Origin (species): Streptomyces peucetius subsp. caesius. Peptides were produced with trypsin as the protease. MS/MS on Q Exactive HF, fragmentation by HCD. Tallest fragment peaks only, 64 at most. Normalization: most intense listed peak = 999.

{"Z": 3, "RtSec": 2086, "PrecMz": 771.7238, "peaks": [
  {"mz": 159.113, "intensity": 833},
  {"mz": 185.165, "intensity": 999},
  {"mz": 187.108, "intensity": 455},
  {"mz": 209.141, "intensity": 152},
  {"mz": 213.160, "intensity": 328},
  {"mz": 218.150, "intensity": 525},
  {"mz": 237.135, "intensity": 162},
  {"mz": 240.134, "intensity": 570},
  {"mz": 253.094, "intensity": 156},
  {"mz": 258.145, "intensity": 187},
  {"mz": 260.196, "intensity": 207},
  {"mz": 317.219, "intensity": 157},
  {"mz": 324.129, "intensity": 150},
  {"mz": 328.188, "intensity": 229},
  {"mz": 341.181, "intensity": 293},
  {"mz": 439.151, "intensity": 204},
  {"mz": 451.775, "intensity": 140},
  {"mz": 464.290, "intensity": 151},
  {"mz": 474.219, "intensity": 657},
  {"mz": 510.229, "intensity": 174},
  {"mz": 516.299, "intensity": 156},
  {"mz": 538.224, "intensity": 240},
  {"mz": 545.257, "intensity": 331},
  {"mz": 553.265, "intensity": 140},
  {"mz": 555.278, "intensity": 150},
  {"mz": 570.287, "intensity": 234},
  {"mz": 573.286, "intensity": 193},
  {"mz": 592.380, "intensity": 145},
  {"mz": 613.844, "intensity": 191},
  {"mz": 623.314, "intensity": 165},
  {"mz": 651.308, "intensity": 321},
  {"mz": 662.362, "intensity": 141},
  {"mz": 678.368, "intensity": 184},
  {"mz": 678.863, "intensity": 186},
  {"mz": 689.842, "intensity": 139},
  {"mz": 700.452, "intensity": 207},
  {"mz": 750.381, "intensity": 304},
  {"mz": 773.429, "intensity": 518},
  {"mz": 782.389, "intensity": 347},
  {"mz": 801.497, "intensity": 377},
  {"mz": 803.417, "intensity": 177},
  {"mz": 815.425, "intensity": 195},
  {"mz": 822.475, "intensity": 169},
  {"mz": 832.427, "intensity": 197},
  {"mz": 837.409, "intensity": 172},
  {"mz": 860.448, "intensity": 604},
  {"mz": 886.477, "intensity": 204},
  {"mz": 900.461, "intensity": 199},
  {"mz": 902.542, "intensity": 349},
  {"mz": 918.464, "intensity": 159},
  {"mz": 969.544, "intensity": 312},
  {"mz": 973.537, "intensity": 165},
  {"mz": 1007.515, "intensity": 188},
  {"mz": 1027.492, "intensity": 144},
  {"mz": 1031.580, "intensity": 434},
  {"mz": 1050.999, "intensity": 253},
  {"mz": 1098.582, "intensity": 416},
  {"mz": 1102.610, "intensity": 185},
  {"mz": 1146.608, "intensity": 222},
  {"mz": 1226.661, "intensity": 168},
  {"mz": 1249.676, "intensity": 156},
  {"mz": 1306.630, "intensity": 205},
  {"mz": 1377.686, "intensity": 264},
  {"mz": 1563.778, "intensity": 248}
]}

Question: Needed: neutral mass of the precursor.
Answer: Take the m/z, subtract 1.00728, multiply what remains by 3, and you get 2312.150 Da.

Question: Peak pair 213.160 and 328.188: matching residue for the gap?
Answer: The separation is 115.028, consistent with aspartate (D) at residue mass 115.027.

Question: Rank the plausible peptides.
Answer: LVDADHVSVAC(+57.02)DETTGRVQLK
Certainty: 0.99

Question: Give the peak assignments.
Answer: 185.165: a2, 213.160: b2, 240.134: internal SVA-H2O, 258.145: internal SVA, 260.196: y2, 324.129: internal ADH, 328.188: b3, 451.775: y8^2, 516.299: y9^2, 623.314: a6, 651.308: b6, 700.452: y6, 750.381: b7, 782.389: y14^2, 801.497: y7, 837.409: b8, 900.461: y16^2, 902.542: y8, 918.464: b9-H2O, 1007.515: b10, 1027.492: b19^2, 1031.580: y9, 1050.999: y19^2, 1146.608: y10, 1306.630: y11, 1377.686: y12, 1563.778: y14